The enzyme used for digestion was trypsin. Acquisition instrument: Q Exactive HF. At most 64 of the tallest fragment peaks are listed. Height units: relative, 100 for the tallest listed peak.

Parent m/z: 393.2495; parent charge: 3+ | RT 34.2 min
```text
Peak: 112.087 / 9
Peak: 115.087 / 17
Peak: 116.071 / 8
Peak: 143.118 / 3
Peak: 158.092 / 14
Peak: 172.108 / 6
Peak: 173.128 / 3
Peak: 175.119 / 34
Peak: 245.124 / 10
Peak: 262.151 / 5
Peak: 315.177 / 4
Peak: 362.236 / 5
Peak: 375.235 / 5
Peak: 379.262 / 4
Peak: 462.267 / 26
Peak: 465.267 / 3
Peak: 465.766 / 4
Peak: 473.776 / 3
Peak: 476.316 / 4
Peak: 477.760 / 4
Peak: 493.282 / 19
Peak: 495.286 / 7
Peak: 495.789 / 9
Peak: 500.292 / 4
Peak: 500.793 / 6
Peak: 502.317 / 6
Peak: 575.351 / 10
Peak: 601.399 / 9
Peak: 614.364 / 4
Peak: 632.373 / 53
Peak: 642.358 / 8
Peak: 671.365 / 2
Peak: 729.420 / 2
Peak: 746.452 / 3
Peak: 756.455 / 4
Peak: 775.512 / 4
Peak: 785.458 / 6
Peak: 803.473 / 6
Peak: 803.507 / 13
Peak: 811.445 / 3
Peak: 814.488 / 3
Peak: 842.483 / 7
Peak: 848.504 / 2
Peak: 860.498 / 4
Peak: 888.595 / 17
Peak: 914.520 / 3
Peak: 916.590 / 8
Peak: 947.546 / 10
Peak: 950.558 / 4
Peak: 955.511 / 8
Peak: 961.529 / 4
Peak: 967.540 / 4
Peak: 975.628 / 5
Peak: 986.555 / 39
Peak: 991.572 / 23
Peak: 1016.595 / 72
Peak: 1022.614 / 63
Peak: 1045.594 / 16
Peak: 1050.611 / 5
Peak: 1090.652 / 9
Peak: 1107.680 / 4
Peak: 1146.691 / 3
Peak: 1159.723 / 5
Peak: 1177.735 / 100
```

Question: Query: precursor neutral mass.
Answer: The calculation (m/z − 1.00728) × 3 returns 1176.727 Da.

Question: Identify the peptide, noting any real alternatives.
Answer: (+304.21)-GIATRLSR
Certainty: high

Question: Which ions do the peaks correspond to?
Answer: 112.087: imm(R-NH3), 158.092: y1-NH3, 175.119: y1, 245.124: y2-NH3, 262.151: y2, 362.236: b1, 375.235: y3, 502.317: b7++, 775.512: a5, 803.507: b5, 888.595: a6, 916.590: b6, 1177.735: precursor